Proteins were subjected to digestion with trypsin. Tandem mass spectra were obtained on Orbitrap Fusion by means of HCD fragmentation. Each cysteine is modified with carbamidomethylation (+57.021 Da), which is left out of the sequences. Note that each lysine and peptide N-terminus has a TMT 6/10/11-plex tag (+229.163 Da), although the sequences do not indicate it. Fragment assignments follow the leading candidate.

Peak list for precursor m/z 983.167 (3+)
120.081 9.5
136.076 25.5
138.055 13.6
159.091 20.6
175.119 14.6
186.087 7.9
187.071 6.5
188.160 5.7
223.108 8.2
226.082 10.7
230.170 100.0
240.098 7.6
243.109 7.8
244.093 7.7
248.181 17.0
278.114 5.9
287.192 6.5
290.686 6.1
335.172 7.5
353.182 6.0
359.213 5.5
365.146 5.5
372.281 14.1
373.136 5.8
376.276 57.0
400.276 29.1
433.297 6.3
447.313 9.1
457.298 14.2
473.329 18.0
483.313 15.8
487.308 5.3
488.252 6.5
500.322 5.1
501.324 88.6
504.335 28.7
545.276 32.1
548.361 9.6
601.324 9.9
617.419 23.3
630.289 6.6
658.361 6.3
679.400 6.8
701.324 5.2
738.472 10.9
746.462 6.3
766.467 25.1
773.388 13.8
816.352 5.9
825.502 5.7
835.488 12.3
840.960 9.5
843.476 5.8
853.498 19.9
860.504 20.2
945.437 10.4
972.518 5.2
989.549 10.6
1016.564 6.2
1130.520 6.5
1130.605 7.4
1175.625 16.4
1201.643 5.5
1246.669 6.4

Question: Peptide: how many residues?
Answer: Length: 23 residues.

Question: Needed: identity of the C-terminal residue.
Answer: K, lysine.

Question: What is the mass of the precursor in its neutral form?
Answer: From (m/z − 1.00728) × 3 we get 2946.479 Da.

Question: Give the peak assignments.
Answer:
ion	m/z
y1+	376.276
y2+	504.335
y3+	617.419
y4+	746.462
y5+	860.504
y6+	989.549
y7+	1175.625
y8+	1246.669
b1+	287.192
b2+	400.276
b3+	501.324
b6+	766.467
b7+	853.498
b8+	1016.564
b9+	1130.605
b10+	1201.643
y2-NH3+	487.308
y5-NH3+	843.476
y6-NH3+	972.518
b3-H2O+	483.313
b7-H2O+	835.488
a2+	372.281
a3+	473.329
a6+	738.472
a7+	825.502
int. NA	186.087
int. AD	187.071
int. EN-H2O	226.082
int. EN	244.093
int. YN	278.114
int. PPAS	353.182
int. SYN	365.146
int. ENE	373.136
int. PPASYN	630.289
imm(Y)	136.076
imm(W)	159.091
cleaved tag	230.170

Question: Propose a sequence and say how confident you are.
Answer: GLTPPASYNADGEQAAWENELQK, probability 99%

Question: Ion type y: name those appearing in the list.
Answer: y1, y2, y3, y4, y5, y6, y7 and y8.

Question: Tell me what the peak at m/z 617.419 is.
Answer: The peak at m/z 617.419 comes from y3+, that is, the last 3 residues (LQK), charge 1+.

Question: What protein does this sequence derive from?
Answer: ELKS/RAB6-interacting/CAST family member 1 (Erc1, A0A8I6GKZ4), residues 1048 to 1070.

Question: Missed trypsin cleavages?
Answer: Zero missed sites.